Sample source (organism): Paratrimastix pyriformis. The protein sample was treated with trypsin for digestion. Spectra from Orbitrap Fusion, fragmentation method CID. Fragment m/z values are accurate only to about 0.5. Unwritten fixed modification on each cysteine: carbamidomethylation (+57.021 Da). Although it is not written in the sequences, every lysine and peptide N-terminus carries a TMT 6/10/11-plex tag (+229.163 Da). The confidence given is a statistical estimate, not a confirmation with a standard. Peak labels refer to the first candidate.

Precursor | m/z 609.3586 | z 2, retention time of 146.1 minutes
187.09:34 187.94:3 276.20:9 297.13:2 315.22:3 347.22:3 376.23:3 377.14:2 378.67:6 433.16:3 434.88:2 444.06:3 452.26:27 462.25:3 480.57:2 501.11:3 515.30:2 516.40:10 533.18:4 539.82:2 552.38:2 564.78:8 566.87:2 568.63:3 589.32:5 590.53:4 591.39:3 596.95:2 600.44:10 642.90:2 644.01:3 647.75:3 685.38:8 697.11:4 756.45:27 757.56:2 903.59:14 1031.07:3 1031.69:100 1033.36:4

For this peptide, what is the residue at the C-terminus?
Alanine (A).

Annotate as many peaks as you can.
{"y2": 187.09, "y3": 315.22, "y4": 462.25, "y5": 533.18, "b3": 501.11, "b5": 685.38, "b6": 756.45, "b7": 903.59, "b8": 1031.69, "y3-H2O": 297.13, "y5-H2O": 515.30, "precursor-H2O(2+)": 600.44, "b6+i": 757.56}

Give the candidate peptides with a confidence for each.
  ASLLAAFQPA | 0.99

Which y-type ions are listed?
y2, y3, y4 and y5.